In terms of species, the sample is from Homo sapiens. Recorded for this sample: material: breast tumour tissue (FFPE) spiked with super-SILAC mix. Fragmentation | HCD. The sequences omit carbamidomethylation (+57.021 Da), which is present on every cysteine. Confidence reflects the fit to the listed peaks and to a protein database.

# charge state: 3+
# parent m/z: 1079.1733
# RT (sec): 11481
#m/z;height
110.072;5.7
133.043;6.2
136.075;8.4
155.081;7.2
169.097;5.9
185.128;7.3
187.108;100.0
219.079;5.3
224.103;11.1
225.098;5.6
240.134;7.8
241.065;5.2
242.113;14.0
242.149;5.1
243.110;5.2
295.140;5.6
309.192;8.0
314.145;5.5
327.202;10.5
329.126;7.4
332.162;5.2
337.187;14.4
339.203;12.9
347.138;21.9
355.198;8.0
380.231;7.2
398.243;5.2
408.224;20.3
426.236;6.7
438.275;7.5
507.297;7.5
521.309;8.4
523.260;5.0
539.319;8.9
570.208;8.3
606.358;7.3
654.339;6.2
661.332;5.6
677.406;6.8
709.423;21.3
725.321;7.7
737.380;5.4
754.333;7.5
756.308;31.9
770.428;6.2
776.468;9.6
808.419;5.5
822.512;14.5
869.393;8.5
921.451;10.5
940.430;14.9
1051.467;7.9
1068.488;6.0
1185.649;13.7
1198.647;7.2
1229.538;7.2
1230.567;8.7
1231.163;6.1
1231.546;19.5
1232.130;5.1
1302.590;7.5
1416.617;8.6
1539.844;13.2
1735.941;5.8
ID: GPSIALDTACSSSLM[Oxidation]ALQNAYQAIHSGQCPA
Probability correct: 99%
Lower-ranked matches: none in contention
Formula: C134H215N39O48S3; Calculated monoisotopic mass: 3234.4744 Da; Cleavages seen: 14 of 30; Source protein: Fatty acid synthase (FASN, P49327)
What each peak is: 110.072 -> H immonium; 133.043 -> C(cam) immonium; 136.075 -> Y immonium; 155.081 -> b2; 169.097 -> y2-H2O; 185.128 -> internal-IA; 187.108 -> y2; 219.079 -> internal-M[Oxidation]A; 224.103 -> b3-H2O; 225.098 -> internal-HS; 242.113 -> b3; 242.149 -> internal-LQ; 243.110 -> internal-QN; 314.145 -> internal-QNA; 327.202 -> a4; 329.126 -> y3-H2O; 332.162 -> internal-LM[Oxidation]A; 337.187 -> b4-H2O; 347.138 -> y3; 355.198 -> b4; 398.243 -> a5; 408.224 -> b5-H2O; 426.236 -> b5; 521.309 -> b6-H2O; 539.319 -> b6; 654.339 -> b7; 737.380 -> b8-H2O; 756.308 -> y7; 808.419 -> b9-H2O; 869.393 -> y8; 940.430 -> y9; 1051.467 -> y10-NH3; 1068.488 -> y10; 1229.538 -> b13-H2O; 1231.546 -> y11; 1302.590 -> y12